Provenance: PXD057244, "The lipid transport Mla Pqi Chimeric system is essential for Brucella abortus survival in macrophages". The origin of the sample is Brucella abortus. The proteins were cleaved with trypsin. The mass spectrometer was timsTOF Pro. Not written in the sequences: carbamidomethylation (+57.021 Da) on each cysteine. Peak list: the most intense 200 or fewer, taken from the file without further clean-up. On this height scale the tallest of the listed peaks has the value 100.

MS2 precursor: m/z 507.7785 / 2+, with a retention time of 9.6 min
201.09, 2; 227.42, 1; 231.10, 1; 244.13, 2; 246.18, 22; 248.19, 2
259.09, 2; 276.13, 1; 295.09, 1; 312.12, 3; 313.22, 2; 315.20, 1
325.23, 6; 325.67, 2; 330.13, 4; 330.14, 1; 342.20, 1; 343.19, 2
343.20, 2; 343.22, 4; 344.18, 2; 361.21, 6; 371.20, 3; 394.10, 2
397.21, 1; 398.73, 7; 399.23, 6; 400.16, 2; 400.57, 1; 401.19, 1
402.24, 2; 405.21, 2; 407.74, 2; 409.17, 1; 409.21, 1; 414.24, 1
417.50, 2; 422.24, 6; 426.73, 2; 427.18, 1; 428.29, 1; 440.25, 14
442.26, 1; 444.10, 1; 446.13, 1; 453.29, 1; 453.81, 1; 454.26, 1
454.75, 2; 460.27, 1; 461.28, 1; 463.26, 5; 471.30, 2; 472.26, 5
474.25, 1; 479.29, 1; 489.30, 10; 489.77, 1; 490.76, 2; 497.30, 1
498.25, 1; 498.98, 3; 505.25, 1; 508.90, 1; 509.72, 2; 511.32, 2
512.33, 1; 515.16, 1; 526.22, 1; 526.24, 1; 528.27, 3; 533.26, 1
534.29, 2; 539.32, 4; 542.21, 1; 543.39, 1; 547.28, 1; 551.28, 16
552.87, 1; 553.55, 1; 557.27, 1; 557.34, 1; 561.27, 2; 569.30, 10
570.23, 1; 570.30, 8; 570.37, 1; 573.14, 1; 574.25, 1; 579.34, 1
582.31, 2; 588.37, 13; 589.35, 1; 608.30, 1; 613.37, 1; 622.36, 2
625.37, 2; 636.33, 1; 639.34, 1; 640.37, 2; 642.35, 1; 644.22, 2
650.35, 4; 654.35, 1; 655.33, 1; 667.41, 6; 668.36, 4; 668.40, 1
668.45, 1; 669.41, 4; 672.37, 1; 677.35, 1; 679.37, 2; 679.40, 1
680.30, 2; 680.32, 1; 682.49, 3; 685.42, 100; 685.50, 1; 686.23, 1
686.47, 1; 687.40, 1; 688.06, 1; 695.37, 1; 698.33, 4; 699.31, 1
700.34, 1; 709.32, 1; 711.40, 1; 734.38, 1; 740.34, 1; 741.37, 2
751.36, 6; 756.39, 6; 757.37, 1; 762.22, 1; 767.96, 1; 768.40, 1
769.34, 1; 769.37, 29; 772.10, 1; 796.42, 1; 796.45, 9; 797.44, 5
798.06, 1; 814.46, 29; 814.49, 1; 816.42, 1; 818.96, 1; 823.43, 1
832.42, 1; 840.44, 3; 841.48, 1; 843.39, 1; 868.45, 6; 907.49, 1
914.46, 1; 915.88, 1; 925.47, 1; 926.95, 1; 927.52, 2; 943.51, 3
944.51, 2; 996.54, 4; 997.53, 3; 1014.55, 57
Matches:
#1 AEEPVKDVK	0.99
PTMs: none
Precursor error: +3.1 ppm
Backbone bonds with an ion: 8 of 8
Precursor neutral mass: 1013.542 Da
Annotated peaks:
  246.18 y2
  361.21 y3
  489.30 y4
  588.37 y5
  685.42 y6
  343.22 y6²⁺
  814.46 y7
  407.74 y7²⁺
  943.51 y8
  472.26 y8²⁺
  201.09 b2
  330.13 b3
  427.18 b4
  526.24 b5
  654.35 b6
  769.37 b7
  868.45 b8
  343.19 y3-H2O
  344.18 y3-NH3
  471.30 y4-H2O
  570.37 y5-H2O
  667.41 y6-H2O
  668.40 y6-NH3
  796.45 y7-H2O
  797.44 y7-NH3
  398.73 y7-H2O²⁺
  463.26 y8-H2O²⁺
  312.12 b3-H2O
  409.17 b4-H2O
  636.33 b6-H2O
  751.36 b7-H2O
  1014.55 p
  440.25 PVKD internal
  454.26 EPVK internal
  539.32 PVKDV internal
  399.23 y7-H2O²⁺ M+1
  944.51 y8 M+1